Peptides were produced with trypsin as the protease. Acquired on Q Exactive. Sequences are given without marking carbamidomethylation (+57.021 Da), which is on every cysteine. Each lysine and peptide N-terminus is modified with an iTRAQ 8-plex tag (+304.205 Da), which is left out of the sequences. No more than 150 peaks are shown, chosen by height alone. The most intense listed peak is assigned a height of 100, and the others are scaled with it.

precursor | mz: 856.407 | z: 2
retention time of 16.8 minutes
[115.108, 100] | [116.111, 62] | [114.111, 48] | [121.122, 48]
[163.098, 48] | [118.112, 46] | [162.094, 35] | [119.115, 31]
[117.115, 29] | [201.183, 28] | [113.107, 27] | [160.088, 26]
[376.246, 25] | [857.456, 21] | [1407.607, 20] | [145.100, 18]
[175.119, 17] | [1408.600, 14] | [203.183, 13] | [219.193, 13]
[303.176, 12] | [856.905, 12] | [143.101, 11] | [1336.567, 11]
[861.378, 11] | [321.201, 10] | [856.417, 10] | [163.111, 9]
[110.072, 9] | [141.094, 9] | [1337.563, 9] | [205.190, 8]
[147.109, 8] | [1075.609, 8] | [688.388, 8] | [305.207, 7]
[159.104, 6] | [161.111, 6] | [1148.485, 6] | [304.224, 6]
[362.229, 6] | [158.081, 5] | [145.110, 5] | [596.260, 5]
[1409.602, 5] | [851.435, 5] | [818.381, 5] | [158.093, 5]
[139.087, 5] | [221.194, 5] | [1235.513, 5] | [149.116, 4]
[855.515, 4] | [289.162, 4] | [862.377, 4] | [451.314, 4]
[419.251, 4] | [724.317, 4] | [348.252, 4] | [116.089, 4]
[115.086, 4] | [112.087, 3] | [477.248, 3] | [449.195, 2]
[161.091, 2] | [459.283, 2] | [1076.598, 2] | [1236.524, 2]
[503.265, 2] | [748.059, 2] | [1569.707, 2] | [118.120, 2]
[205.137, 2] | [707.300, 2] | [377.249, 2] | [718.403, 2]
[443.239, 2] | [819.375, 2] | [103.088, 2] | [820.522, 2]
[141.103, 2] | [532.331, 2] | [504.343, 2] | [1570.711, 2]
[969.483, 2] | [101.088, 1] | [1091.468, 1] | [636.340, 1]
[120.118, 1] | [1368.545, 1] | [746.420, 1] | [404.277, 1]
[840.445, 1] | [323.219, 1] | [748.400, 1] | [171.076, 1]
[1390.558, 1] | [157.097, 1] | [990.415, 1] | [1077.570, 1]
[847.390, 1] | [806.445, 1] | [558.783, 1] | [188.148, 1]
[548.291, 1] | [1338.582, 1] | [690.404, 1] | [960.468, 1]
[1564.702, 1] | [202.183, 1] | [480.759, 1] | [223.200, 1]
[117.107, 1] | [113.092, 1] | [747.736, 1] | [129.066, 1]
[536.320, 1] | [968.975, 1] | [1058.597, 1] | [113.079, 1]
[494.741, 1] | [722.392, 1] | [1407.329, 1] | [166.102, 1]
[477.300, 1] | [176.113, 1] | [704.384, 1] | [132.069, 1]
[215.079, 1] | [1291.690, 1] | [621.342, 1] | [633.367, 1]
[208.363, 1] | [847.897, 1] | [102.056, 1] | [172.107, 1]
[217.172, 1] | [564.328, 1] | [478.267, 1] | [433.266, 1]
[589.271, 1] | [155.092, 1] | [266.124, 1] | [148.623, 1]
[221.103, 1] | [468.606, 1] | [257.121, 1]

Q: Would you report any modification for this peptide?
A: No modifications to list.

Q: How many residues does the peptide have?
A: 13 residues in total.

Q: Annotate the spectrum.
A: 175.12 (y1) | 289.16 (y3) | 449.20 (y4) | 596.26 (y5) | 724.32 (y6) | 861.38 (y7) | 990.42 (y8) | 1091.47 (y9) | 1148.49 (y10) | 1235.51 (y11) | 1336.57 (y12) | 376.25 (b1) | 477.30 (b2) | 564.33 (b3) | 621.34 (b4) | 722.39 (b5) | 851.44 (b6) | 558.78 (b8^2) | 158.09 (y1-17) | 707.30 (y6-17) | 459.28 (b2-18) | 704.38 (b5-18) | 348.25 (a1) | 102.06 (imm E) | 110.07 (imm H) | 112.09 (imm R-17) | 113.11 (tag reporter) | 114.11 (tag reporter) | 115.11 (tag reporter) | 116.11 (tag reporter) | 117.11 (tag reporter) | 117.12 (tag reporter) | 118.11 (tag reporter) | 118.12 (tag reporter) | 119.12 (tag reporter) | 120.12 (tag reporter) | 121.12 (tag reporter) | 377.25 (b1 M+1) | 862.38 (y7 M+1) | 1236.52 (y11 M+1) | 1337.56 (y12 M+1)

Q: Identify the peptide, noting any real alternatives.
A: ATSGTEHQFCGGR
Posterior probability: 0.99
Alternatives: none found

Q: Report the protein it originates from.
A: Procollagen C-endopeptidase enhancer 1 (PCOLCE, Q15113), residues 150 to 162.

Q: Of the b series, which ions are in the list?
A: b1, b2, b3, b4, b5, b6 and b8.

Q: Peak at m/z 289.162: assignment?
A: At m/z 289.162 the ion is y3, which denotes the last 3 residues (GGR), charge 1+.